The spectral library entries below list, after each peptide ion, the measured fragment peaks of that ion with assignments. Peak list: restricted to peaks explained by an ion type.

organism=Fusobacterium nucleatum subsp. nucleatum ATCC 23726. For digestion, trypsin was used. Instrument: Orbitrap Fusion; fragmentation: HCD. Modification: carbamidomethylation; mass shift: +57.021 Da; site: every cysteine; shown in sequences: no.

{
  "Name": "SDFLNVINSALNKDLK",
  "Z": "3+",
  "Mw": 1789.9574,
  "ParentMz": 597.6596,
  "peakList": [[147.112,27,"y1"],[175.072,38,"a2"],[203.066,52,"b2"],[260.198,66,"y2"],[327.205,45,"internal LNV"],[350.136,56,"b3"],[386.207,14,"internal INSA"],[501.782,11,"y9^2"],[503.312,10,"y4"],[558.328,30,"y10^2"],[607.867,14,"y11^2"],[617.359,24,"y5"],[664.872,16,"y12^2"],[721.416,15,"y13^2"],[721.924,17,"y13^2+i"],[730.449,27,"y6"],[801.485,30,"y7"],[888.515,48,"y8"],[985.524,22,"y9-17"],[1002.563,100,"y9"],[1098.623,17,"y10-17"],[1115.648,76,"y10"],[1214.723,11,"y11"]]
}
Match probability: 0.99

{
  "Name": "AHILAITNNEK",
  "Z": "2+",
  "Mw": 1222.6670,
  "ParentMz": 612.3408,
  "peakList": [[129.102,13,"y1-18"],[130.086,4,"y1-17"],[147.112,7,"y1"],[181.108,15,"a2"],[209.103,100,"b2"],[216.097,2,"internal TN"],[223.156,6,"internal HI-28"],[251.150,5,"internal HI"],[258.145,4,"y2-18"],[276.156,2,"y2"],[298.212,5,"internal ILA"],[304.179,3,"b3-18"],[322.188,41,"b3"],[330.141,3,"internal TNN"],[373.176,5,"y3-17"],[390.199,8,"y3"],[435.271,7,"b4"],[459.188,3,"internal TNNE"],[487.221,5,"y4-17"],[504.243,8,"y4"],[506.306,8,"b5"],[576.823,3,"y10^2"],[588.266,6,"y5-17"],[605.290,18,"y5"],[619.396,3,"b6"],[701.352,3,"y6-17"],[718.376,8,"y6"],[772.383,4,"y7-17"],[789.413,18,"y7"],[885.471,4,"y8-17"],[902.494,26,"y8"],[1015.576,16,"y9"]]
}
Match probability: 0.99

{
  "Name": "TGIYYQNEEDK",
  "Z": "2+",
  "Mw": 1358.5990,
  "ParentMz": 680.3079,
  "peakList": [[129.101,23,"y1-18"],[130.085,9,"y1-17"],[131.082,16,"a2"],[136.075,88,"Y immonium"],[147.112,20,"y1"],[159.076,40,"b2"],[262.139,23,"y2"],[272.160,77,"b3"],[292.129,14,"internal YQ"],[391.181,15,"y3"],[634.273,53,"y5"],[744.316,20,"y6-18"],[745.300,49,"y6-17"],[762.327,40,"y6"],[925.392,93,"y7"],[1088.458,100,"y8"]]
}
Match probability: 0.99

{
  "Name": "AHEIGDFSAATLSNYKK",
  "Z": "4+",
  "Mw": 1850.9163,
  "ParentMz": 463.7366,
  "peakList": [[159.077,31,"internal SA"],[173.092,14,"internal AT"],[181.108,9,"a2"],[187.144,39,"internal TL-28"],[197.129,8,"internal TL-18"],[202.083,13,"internal SN"],[207.114,5,"internal FS-28"],[209.104,76,"b2"],[215.140,15,"internal TL"],[217.097,11,"internal FS-18"],[226.120,8,"b4^2"],[230.114,9,"internal SAA"],[235.109,11,"internal FS"],[244.130,9,"internal AAT"],[267.110,10,"internal HE"],[275.209,20,"y2"],[292.166,18,"internal YK"],[315.167,5,"internal LSN"],[320.135,9,"b3-18"],[331.164,6,"internal SAAT"],[338.147,89,"b3"],[365.149,10,"internal SNY"],[376.720,12,"y6^2"],[418.235,8,"y7-18^2"],[423.235,10,"a4"],[427.244,22,"y7^2"],[438.272,16,"y3"],[451.233,26,"b4"],[453.759,10,"y8-18^2"],[454.254,6,"y8-17^2"],[478.229,5,"internal LSNY"],[489.275,7,"y9-18^2"],[493.244,5,"internal SNYK"],[498.280,9,"y9^2"],[508.255,17,"b5"],[535.284,6,"y4-17"],[541.798,6,"y10^2"],[621.337,5,"y5-18"],[622.325,10,"y5-17"],[623.282,88,"b6"],[639.349,100,"y5"],[742.355,9,"a7"],[752.430,57,"y6"],[770.347,21,"b7"],[839.371,15,"b8-18"],[853.480,49,"y7"],[924.517,23,"y8"]]
}
Match probability: 0.99

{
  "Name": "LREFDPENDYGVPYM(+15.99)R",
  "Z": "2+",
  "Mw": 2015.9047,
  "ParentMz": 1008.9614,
  "peakList": [[175.119,6,"y1"],[253.166,10,"b2-17"],[270.192,3,"b2"],[382.209,4,"b3-17"],[399.234,3,"b3"],[501.247,8,"b8^2"],[518.275,12,"y4-64"],[582.271,3,"y4"],[644.309,4,"b5-17"],[661.333,100,"b5"],[837.426,22,"y7-64"],[887.426,2,"b7"],[901.434,4,"y7"],[952.449,2,"y8-64"],[976.963,54,"parent-64^2"],[977.463,75,"parent-64^2+i"],[1001.459,3,"b8"],[1116.498,13,"b9"],[1292.591,52,"y11-64"],[1336.573,2,"b11"],[1356.585,7,"y11"],[1407.655,8,"a12"],[1435.653,4,"b12"],[1436.651,5,"b12+i"]]
}
Match probability: 0.99